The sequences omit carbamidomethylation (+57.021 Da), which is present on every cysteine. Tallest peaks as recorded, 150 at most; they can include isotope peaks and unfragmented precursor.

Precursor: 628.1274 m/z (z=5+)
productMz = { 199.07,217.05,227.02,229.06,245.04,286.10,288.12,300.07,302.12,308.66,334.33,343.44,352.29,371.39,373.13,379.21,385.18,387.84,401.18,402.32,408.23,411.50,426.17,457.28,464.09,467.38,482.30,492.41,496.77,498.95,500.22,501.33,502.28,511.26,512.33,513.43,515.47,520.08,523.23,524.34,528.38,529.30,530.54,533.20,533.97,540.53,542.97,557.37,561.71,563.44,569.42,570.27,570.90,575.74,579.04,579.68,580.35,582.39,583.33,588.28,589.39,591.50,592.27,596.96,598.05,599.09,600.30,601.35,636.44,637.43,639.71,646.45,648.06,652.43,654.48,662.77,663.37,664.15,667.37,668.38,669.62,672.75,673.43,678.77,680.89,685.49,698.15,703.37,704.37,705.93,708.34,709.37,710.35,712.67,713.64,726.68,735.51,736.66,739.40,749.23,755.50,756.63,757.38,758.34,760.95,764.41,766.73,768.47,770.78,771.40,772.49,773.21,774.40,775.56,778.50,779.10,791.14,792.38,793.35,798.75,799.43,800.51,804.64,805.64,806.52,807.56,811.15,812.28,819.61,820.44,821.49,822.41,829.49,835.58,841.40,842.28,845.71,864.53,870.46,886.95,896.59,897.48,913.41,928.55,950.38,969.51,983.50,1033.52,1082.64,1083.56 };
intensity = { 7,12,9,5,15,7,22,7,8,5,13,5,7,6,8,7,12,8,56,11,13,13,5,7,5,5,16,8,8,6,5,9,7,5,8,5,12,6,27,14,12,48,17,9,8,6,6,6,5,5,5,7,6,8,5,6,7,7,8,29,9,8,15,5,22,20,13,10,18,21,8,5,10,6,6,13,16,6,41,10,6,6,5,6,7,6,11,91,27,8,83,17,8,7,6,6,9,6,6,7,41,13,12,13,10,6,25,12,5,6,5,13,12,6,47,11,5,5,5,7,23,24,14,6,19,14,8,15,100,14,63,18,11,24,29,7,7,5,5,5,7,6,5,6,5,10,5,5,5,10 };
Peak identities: 288.12 y2 | 401.18 y3 | 529.30 y4 | 703.37 y6 | 385.18 b3 | 482.30 b4 | 708.34 b6 | 821.49 b7 | 778.50 b19 3+ | 402.32 y3 13C | 704.37 y6 13C | 709.37 b6 13C | 822.41 b7 13C
What it could be: {"RVEPPELPEDLKHWISYNETSSQLLR": "99%"}
Mods: none
Molecular formula: C140H218N38O44
Mass error: +0.5 ppm
Residues the ladder does not order: R1-E3, P5-E6, P8-E19, L25-R26

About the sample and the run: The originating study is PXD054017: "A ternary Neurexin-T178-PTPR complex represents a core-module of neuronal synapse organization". The study covers Mus musculus and Rattus norvegicus. Sample details: material: brain membrane fraction; treatment: affinity purification with anti-NRX1A; method: Orbitrap Elite, CID top10. The digestion used trypsin. Low-resolution MS/MS; allow 0.5 m/z on fragment masses.